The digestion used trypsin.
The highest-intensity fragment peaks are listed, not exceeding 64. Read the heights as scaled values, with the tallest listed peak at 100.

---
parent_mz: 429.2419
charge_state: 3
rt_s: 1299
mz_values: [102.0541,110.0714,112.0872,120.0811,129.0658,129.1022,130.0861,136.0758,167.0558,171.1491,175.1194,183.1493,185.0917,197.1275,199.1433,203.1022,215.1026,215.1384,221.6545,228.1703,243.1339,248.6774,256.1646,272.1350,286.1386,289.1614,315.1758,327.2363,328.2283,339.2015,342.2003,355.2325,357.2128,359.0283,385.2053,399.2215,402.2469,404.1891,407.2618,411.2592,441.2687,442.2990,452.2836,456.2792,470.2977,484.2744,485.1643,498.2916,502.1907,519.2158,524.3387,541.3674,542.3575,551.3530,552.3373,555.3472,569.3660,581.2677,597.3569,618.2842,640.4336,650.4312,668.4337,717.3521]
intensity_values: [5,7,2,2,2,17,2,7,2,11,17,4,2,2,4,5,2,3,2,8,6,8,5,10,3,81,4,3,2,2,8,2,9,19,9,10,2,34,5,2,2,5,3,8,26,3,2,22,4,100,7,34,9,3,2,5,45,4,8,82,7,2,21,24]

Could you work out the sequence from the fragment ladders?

The precursor ion (m/z 429.2419, charge 3+) has a neutral mass of 1284.704 Da.

y ladder as read from the C-terminus, with water plus a proton (19.018) as the base:
y1 175.1194: +156.1016 = R
y2 289.1614: +114.0420 = N
y3 404.1891: +115.0277 = D
y4 519.2158: +115.0267 = D
y5 618.2842: +99.0684 = V
y6 717.3521: +99.0679 = V
Last y ion to MH+: 568.36 = residues left unassigned

b-ion series, N-terminus onward, starting at 1.007 (a proton):
b2 228.1703: +227.1630 = a gap consistent with K + V
b3 357.2128: +129.0425 = E
b4 470.2977: +113.0849 = L/I
b5 569.3660: +99.0683 = V
b6 668.4337: +99.0677 = V

Reading, N- to C-terminus: <gap 227.1630>ELVVVDDNR (unresolved stretches are given as masses). Any L could be I.

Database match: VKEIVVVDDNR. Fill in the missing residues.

Gap 227.1630 -> VK (227.163)
The peptide's calculated mass is 1284.704 Da.

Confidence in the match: very high
Assigned peaks: y4 519.2158; y5 618.2842; y2 289.1614; b5 569.3660; y3 404.1891; a5 541.3674; b4 470.2977; y6 717.3521; b6 668.4337; y1 175.1194; internal-VV-CO 171.1491; y2-NH3 272.1350; b3 357.2128; internal-EIV 342.2003; b2 228.1703; internal-EI 243.1339; a4 442.2990; imm. E 102.0541; y4-NH3 502.1907; internal-VV 199.1433; b5-H2O 551.3530; internal-EI-CO 215.1384; b4-H2O 452.2836; internal-VD 215.1026; internal-EIVV 441.2687; b5-NH3 552.3373; b3-H2O 339.2015; imm. R-NH3 112.0872